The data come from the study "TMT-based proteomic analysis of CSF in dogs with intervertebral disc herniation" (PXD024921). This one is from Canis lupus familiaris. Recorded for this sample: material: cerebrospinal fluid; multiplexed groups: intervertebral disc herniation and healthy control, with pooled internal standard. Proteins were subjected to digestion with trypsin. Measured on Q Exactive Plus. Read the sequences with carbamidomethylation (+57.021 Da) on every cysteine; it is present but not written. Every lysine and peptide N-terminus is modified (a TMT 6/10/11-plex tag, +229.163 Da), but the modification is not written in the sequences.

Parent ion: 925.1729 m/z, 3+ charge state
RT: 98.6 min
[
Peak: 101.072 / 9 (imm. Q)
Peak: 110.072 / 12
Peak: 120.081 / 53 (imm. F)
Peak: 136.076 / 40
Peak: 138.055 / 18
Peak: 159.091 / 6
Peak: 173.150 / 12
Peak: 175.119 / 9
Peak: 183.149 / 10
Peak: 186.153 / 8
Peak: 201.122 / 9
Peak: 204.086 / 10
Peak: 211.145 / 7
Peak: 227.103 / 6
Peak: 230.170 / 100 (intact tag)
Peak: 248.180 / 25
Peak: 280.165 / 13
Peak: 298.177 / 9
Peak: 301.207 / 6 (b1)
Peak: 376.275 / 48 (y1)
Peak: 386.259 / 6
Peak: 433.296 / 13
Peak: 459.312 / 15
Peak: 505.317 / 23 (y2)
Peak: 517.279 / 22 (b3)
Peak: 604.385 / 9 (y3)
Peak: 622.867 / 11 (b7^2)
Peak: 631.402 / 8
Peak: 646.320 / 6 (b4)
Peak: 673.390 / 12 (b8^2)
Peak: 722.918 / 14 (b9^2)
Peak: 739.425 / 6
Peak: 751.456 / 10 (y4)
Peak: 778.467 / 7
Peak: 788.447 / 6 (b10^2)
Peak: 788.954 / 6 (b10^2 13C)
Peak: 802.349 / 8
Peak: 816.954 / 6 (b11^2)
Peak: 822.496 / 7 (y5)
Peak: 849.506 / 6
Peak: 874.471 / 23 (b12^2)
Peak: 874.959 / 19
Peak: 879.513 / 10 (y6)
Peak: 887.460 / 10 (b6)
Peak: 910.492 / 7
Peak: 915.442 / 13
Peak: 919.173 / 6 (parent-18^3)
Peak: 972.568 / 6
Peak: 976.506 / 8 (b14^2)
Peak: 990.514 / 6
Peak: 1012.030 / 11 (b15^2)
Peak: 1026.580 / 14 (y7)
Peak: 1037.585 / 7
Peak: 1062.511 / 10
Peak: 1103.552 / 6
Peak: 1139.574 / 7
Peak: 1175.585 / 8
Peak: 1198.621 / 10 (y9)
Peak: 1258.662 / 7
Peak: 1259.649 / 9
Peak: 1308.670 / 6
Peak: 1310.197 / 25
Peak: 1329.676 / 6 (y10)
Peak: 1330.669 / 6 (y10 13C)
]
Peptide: ATDEQLKTVMGDFGAFVEK (99%)
Mods: only the fixed ones; Monoisotopic mass: 2772.4977 Da; Precursor error: -0.3 ppm; Bonds covered: 16 of 18; Protein match: Albumin (ALB, P49822); Protein's organism: Canis lupus; Neutral mass: 2772.497 Da